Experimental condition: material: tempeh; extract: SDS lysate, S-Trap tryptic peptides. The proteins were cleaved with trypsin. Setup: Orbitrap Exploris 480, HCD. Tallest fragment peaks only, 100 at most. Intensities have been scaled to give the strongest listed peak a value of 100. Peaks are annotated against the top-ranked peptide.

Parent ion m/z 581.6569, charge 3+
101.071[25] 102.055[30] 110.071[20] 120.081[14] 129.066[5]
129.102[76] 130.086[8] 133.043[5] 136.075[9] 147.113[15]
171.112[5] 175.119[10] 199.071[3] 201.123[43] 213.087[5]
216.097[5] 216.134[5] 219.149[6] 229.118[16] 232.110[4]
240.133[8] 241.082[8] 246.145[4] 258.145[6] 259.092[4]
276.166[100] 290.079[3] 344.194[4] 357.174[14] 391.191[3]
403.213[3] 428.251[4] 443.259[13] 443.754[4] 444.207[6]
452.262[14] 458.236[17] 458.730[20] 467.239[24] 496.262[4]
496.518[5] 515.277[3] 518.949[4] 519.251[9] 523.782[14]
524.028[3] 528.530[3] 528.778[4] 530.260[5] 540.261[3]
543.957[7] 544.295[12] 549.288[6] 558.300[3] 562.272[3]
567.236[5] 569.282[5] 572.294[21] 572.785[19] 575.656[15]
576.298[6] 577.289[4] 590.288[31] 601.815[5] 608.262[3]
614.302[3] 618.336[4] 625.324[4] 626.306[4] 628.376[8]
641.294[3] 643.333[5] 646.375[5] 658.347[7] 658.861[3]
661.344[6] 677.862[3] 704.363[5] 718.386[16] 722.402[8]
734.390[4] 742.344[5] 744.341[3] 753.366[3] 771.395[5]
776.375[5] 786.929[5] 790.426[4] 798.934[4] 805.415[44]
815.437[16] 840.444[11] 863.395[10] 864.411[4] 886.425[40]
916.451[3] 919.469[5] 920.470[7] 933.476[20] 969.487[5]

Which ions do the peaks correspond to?
102.055: Imm-E
129.102: y1-H2O
130.086: y1-NH3
147.113: y1
171.112: b2
258.145: y2-H2O
428.251: b4
443.259: y7-H2O^2+
452.262: y7^2+
543.957: y14^3+
544.295: y14^3+ isotope
558.300: y9^2+
575.656: p-H2O^3+
601.815: y10^2+
646.375: y5
677.862: b12^2+
722.402: y12^2+
786.929: y13^2+
798.934: b14^2+
815.437: y14^2+
840.444: b8
969.487: b9

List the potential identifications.
IGEKLSPDEKEKIEK
Confidence: high, 99%
Competing matches: none